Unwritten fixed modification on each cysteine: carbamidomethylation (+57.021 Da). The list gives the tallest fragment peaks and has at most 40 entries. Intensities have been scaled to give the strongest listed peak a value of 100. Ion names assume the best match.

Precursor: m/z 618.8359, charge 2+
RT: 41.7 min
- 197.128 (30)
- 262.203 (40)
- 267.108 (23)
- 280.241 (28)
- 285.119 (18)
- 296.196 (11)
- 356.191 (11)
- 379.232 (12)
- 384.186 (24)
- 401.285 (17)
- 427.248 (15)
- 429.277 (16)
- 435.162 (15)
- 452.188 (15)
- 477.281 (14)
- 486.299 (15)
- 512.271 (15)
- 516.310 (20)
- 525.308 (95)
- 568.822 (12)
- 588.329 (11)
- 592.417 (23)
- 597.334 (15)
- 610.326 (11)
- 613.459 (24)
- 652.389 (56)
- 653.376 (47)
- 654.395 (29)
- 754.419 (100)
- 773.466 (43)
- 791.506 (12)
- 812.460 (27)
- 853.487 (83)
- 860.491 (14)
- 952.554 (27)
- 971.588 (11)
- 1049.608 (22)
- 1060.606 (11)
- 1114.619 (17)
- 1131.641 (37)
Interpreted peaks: 401.285 (y3 +LLR); 516.310 (y4 +D); 653.376 (y5 +H); 754.419 (y6 +T); 853.487 (y7 +V); 427.248 (y7(2+)); 952.554 (y8 +V); 1049.608 (y9 +P); 525.308 (y9(2+)); 568.822 (y10(2+) +S); 285.119 (b3 +(carb)-GSP); 384.186 (b4 +V); 267.108 (b3-H2O); 356.191 (a4); 610.326 (precursor-NH3(2+)); 197.128 (internal PV); 296.196 (internal PVV)
What it could be:
#1 (carb)-GSPVVTHDLLR [99%]
PTMs: carbamylation on the N-terminus
Precursor error: -4.0 ppm
Share of listed intensity explained: 53%
Order not fixed by the main ion series: L9-R11

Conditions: The sample was taken from Homo sapiens. Conditions of this sample: strain: BT-474; material: cultured breast cancer cells; extract: full proteome, hydrophilic strong anion exchange fractionation; fraction: 5. Digest: trypsin. Dissociation method: HCD.